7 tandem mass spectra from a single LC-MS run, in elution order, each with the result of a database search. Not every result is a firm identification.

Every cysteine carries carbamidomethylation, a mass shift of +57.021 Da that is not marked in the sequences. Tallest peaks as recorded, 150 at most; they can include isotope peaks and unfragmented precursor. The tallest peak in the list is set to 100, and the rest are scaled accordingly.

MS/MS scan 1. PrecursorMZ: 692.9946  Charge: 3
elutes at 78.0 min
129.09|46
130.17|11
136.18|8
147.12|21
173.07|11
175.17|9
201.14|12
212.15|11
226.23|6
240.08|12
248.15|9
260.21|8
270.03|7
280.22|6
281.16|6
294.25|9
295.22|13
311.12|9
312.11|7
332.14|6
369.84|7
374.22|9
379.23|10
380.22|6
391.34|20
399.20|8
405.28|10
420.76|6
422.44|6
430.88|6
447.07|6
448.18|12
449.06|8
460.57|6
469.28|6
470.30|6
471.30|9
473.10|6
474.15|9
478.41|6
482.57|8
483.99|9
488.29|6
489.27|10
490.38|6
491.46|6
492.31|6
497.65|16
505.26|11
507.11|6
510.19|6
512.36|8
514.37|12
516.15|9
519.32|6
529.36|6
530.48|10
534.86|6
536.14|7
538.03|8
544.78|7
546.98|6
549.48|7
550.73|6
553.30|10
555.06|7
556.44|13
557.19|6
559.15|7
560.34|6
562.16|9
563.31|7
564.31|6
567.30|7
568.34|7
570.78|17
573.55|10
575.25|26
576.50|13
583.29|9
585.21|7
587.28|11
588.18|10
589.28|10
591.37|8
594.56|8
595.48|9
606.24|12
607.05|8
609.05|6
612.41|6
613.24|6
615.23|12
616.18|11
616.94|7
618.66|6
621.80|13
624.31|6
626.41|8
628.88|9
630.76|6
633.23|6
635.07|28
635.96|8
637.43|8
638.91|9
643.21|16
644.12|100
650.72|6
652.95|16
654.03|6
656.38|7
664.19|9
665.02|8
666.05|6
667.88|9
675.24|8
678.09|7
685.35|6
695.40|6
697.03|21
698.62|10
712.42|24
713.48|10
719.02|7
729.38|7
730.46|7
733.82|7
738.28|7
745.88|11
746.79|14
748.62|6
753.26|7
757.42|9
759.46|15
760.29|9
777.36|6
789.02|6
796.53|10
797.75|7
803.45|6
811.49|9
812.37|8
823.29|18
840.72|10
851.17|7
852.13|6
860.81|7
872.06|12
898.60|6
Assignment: LSS[+79.9663]SMPNS[+79.9663]PKKPVDSLTK selected as M+1
Confidence: 0.55
Other candidates: LSSS[+79.9663]MPNS[+79.9663]PKKPVDSLTK selected as M+1, probability 0.35; LS[+79.9663]SSMPNS[+79.9663]PKKPVDSLTK selected as M+1, probability 0.05
Protein match: Cytokinesis protein 3 (CYK3, Q07533)
Matched peaks (first sequence): 129.09 y1-H2O+, 147.12 y1+, 173.07 a2+, 201.14 b2+, 248.15 y2+, 448.18 y4+, 488.29 b5-H3PO4+, 595.48 b10++, 644.12 b17+++, 745.88 y13++, 757.42 b13++, 759.46 y7+, 760.29 y7+ M+1, 811.49 y14++

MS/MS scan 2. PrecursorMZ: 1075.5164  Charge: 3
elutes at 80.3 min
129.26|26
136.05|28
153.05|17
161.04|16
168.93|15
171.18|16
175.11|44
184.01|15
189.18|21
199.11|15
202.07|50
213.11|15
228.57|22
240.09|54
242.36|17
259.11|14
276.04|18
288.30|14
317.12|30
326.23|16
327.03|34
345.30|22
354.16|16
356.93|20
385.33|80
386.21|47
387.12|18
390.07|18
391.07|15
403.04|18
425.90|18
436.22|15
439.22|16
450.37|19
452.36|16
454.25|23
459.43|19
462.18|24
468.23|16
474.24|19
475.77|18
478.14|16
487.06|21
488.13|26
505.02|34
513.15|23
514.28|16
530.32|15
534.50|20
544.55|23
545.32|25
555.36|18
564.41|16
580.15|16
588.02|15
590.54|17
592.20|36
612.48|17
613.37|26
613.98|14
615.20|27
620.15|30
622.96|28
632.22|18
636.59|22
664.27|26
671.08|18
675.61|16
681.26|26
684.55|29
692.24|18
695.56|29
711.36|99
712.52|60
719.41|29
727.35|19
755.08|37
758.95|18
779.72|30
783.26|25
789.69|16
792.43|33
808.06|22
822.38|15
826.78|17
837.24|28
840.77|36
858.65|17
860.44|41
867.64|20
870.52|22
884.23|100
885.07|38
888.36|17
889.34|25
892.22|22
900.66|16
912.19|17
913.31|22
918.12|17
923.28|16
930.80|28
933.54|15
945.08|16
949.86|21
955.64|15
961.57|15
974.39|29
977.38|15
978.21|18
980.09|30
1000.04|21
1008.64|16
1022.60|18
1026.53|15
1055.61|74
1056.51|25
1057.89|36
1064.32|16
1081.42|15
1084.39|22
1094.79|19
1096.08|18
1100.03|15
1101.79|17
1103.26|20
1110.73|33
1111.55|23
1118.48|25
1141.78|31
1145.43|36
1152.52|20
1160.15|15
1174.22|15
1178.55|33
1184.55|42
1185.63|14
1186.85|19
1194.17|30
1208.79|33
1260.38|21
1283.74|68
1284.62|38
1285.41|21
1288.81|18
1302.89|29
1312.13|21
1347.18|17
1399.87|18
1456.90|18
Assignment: TSNSDGSSTS[+79.9663]PVEKPITGDVETNEPTKPIR selected as M+1
Confidence: 0.90
PTMs: phosphorylation on S10
Formula: C130H216N37O56P
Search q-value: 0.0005
Protein match: Arginine metabolism regulation protein I (ARG80, P07249)
Order taken from the database: T1-S2, N3-S4, G6-T9, P11-K14, P15-D19, T22-N23, P25-K27
Matched peaks: 161.04 a2+, 175.11 y1+, 189.18 b2+, 288.30 y2+, 385.33 y3+, 390.07 b4+, 505.02 b5+, 711.36 y6+, 712.52 y6+ M+1, 837.24 b9+, 840.77 y7+, 884.23 y16++, 1055.61 y9+, 1056.51 y9+ M+1, 1110.73 y20++, 1184.55 y10+, 1185.63 y10+ M+1, 1194.17 y21++, 1283.74 y11+, 1284.62 y11+ M+1

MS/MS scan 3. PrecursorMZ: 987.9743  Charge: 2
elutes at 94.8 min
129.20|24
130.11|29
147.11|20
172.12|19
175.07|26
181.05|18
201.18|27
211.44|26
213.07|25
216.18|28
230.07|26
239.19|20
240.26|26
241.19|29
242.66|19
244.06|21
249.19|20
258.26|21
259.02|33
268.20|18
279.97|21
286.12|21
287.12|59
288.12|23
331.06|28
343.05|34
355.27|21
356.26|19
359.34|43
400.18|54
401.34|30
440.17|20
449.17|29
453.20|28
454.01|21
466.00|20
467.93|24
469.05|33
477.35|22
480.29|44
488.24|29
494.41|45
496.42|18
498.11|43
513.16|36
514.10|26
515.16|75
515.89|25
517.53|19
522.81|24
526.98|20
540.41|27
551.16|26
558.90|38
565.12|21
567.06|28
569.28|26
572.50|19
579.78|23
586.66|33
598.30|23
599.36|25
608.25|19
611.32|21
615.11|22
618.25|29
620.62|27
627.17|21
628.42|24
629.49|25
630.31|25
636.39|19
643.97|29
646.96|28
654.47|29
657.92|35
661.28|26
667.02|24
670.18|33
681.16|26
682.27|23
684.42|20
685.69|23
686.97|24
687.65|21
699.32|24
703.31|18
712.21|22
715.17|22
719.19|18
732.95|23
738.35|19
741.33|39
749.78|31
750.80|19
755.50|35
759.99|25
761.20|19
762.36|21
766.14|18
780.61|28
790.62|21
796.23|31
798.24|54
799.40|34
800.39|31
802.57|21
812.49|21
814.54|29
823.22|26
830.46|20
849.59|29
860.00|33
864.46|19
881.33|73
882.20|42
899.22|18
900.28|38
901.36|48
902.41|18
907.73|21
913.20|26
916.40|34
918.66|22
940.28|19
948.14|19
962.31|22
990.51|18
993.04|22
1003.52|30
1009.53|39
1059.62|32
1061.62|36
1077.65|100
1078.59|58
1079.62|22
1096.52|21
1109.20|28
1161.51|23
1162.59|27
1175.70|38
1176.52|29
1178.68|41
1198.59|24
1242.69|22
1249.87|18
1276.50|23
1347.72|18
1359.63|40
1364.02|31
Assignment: N[+0.9840]GNLDLATPVT[+79.9663]PTSHQTK
Confidence: 0.55
Other candidates: NGN[+0.9840]LDLATPVT[+79.9663]PTSHQTK, probability 0.25
Matched peaks (first sequence): 147.11 y1+, 259.02 a3+, 287.12 b3+, 400.18 b4+, 498.11 b5-NH3+, 513.16 y4+, 515.16 b5+, 611.32 b6-NH3+, 628.42 b6+, 699.32 b7+, 798.24 y7+, 799.40 y7+ M+1, 881.33 y8-H3PO4+ or y17-H3PO4++, 1077.65 y10-H3PO4+, 1175.70 y10+, 1178.68 y11-H3PO4+, 1276.50 y11+, 1347.72 y12+

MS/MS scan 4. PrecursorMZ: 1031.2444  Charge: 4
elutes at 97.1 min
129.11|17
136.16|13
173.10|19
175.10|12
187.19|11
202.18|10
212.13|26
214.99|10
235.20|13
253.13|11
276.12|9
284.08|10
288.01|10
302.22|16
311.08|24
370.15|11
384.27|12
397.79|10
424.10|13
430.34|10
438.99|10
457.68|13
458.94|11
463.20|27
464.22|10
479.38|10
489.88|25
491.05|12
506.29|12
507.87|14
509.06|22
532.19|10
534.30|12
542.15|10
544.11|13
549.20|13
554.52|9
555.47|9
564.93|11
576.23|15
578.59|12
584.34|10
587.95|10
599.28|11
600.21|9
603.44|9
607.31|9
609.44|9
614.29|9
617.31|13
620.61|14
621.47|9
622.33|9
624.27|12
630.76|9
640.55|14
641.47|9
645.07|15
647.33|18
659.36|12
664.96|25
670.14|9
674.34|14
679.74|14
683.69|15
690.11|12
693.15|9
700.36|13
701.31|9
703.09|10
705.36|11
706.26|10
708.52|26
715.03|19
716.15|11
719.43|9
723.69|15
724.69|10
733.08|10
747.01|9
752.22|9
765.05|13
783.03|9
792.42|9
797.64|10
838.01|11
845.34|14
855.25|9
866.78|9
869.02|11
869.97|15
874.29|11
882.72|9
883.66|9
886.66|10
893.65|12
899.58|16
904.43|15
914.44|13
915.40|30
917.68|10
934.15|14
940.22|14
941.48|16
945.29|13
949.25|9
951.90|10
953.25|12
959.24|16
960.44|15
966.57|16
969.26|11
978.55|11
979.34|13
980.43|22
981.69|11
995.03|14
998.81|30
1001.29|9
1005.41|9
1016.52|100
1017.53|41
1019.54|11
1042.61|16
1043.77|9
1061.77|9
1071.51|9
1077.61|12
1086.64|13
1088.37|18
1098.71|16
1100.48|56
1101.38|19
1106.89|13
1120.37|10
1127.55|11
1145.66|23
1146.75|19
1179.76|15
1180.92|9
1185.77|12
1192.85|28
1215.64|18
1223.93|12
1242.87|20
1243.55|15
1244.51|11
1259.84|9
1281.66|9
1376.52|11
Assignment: VSPHLLS[+79.9663]STSSNGNTISCPNVATNSQELEPNNDISTKK selected as M+1
Confidence: 0.20
Other candidates: VSPHLLSS[+79.9663]TSSNGNTISCPNVATNSQELEPNNDISTKK selected as M+1, probability 0.20; VSPHLLSSTS[+79.9663]SNGNTISCPNVATNSQELEPNNDISTKK selected as M+1, probability 0.15; VSPHLLSSTSS[+79.9663]NGNTISCPNVATNSQELEPNNDISTKK selected as M+1, probability 0.10
Matched peaks (first sequence): 187.19 b2+, 284.08 b3+, 463.20 y4+, 464.22 y4+ M+1, 534.30 b5+, 576.23 y5+, 647.33 b6+, 904.43 b9-H3PO4+, 1016.52 y9+, 1017.53 y9+ M+1, 1100.48 y20++, 1145.66 y10+, 1146.75 y10+ M+1

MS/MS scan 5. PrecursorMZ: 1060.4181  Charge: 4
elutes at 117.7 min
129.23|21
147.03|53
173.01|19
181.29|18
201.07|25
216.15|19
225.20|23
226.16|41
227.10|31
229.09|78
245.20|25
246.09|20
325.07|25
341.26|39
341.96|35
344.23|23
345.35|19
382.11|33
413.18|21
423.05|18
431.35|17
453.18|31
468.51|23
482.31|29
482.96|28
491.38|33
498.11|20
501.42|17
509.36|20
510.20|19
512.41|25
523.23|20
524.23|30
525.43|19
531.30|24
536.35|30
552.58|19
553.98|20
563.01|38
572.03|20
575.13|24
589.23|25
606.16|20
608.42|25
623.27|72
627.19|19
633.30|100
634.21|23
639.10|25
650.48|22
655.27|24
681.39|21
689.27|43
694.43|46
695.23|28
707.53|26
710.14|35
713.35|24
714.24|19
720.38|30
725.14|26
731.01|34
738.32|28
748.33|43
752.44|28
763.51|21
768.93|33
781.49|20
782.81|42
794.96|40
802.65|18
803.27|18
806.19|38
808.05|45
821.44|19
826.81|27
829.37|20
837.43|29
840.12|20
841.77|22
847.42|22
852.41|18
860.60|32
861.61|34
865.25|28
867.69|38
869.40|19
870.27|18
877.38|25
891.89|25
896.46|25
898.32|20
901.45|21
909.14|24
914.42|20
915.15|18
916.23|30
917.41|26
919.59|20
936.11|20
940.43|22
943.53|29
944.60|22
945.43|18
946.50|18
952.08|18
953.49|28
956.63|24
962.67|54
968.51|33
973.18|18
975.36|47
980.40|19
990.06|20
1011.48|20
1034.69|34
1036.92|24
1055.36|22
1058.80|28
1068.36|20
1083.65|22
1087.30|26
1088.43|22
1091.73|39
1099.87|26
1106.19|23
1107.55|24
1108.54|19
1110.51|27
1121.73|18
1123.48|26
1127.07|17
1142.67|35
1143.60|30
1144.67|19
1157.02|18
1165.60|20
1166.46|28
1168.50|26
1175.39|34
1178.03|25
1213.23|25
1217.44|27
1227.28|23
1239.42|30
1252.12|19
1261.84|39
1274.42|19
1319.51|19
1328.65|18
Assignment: DHEAAVAS[+79.9663]VTAADNDDPM[+15.9949]DIDDTDADT[+79.9663]DAENLDPSSQSK selected as M+1
Confidence: 0.45
Other candidates: DHEAAVAS[+79.9663]VTAADNDDPM[+15.9949]DIDDT[+79.9663]DADTDAENLDPSSQSK selected as M+1, probability 0.35; DHEAAVASVT[+79.9663]AADNDDPM[+15.9949]DIDDTDADT[+79.9663]DAENLDPSSQSK selected as M+1, probability 0.05; DHEAAVASVT[+79.9663]AADNDDPM[+15.9949]DIDDT[+79.9663]DADTDAENLDPSSQSK selected as M+1, probability 0.05
Protein match: Protein phosphatase 2C homolog 2 (PTC2, P39966)
Matched peaks (first sequence): 147.03 y1+, 382.11 b3+, 453.18 b4+, 482.31 b10-H3PO4++, 524.23 b5+, 531.30 b10++, 536.35 y5+, 623.27 b6+, 633.30 y6+, 634.21 y6+ M+1, 694.43 b7+, 695.23 b7+ M+1, 748.33 y7+, 782.81 b16-H3PO4++, 861.61 y8+, 962.67 b19-H3PO4++, 975.36 y9+, 1011.48 b19++, 1166.46 y21++, 1175.39 y11+

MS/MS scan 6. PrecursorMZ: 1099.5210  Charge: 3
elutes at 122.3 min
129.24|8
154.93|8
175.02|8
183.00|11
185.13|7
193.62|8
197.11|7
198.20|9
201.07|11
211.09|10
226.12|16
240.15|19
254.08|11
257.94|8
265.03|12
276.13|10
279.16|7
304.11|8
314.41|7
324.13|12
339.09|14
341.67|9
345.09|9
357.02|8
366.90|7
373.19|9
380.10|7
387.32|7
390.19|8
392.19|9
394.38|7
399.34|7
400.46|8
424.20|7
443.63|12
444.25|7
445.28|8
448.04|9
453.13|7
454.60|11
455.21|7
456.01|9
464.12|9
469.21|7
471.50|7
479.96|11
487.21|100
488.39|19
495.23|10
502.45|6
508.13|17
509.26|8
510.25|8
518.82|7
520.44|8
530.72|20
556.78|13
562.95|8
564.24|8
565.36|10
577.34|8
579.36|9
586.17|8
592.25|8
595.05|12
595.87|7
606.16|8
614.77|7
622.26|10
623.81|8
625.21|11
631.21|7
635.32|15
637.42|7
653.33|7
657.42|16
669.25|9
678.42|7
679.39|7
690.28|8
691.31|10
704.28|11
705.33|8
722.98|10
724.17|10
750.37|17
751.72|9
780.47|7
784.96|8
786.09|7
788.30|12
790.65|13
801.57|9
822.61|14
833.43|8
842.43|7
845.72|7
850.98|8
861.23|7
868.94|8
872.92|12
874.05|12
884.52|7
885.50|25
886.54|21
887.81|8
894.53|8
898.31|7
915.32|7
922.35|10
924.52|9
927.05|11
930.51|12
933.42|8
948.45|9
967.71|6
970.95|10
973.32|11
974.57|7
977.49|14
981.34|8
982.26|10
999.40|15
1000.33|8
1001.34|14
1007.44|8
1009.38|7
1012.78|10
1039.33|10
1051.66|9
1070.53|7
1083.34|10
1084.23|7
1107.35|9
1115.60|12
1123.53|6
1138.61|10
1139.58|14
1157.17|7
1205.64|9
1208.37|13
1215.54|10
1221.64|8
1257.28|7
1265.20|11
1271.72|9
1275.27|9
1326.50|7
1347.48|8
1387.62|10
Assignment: GAS[+79.9663]PSPIIISGSSSTSPSGPSSSSTNPMGIPTNR selected as M+1
Confidence: 0.20
Other candidates: GASPSPIIISGSSSTS[+79.9663]PSGPSSSSTNPMGIPTNR selected as M+1, probability 0.15; GASPS[+79.9663]PIIISGSSSTSPSGPSSSSTNPMGIPTNR selected as M+1, probability 0.10; GASPSPIIISGSSSTSPSGPSSS[+79.9663]STNPMGIPTNR selected as M+1, probability 0.10
Matched peaks (first sequence): 129.24 b2+, 175.02 y1+, 373.19 y3-NH3+, 390.19 y3+, 469.21 y4-H2O+, 487.21 y4+, 488.39 y4+ M+1, 577.34 b6+, 592.25 b7-H3PO4+, 657.42 y6+, 690.28 b7+, 788.30 y7+, 885.50 y8+, 924.52 b20++, 999.40 y9+, 1000.33 y9+ M+1, 1157.17 b26-H3PO4++, 1205.64 b27-H3PO4++

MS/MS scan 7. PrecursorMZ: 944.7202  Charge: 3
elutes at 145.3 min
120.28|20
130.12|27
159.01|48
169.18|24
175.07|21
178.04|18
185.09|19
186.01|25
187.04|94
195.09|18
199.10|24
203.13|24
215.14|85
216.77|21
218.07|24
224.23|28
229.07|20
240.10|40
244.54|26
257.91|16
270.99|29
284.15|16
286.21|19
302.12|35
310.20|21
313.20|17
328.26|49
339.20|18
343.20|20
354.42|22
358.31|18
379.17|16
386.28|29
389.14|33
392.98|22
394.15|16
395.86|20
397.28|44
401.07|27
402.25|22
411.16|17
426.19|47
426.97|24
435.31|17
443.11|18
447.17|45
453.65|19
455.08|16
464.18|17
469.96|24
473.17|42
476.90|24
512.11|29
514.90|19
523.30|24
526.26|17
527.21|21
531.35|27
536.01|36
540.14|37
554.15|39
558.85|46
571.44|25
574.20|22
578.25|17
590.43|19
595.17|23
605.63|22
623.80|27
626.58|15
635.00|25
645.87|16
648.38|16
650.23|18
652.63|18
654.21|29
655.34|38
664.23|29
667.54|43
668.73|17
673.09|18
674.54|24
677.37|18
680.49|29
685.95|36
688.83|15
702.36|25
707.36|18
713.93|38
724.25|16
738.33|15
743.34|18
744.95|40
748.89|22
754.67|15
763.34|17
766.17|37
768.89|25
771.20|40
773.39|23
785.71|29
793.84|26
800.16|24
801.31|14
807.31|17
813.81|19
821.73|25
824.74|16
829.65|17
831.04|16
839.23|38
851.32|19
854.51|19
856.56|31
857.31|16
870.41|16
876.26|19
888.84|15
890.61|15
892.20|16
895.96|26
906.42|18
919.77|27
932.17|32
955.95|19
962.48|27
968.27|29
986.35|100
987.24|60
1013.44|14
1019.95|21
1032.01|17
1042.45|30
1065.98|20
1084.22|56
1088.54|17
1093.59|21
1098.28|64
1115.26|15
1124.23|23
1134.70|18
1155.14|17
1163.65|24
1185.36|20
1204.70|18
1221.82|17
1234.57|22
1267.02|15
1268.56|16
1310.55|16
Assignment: ESTEMGGTVES[+79.9663]DT[+79.9663]TSPRHSSTFTAR selected as M+1
Confidence: 0.25
Other candidates: ESTEMGGTVES[+79.9663]DTT[+79.9663]SPRHSSTFTAR selected as M+1, probability 0.10
Matched peaks (first sequence): 120.28 F immonium, 175.07 y1+, 199.10 b2-H2O+, 447.17 b4+, 578.25 b5+, 595.17 y5+, 713.93 b20-H3PO4+++ or y18+++, 906.42 y8+, 1019.95 y17++, 1032.01 b18++

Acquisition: The specimen is from Saccharomyces cerevisiae. The peptides result from digestion with trypsin. The instrument in this experiment was Orbitrap Fusion Lumos. Fragments were measured at unit resolution, so match them within 0.5 m/z.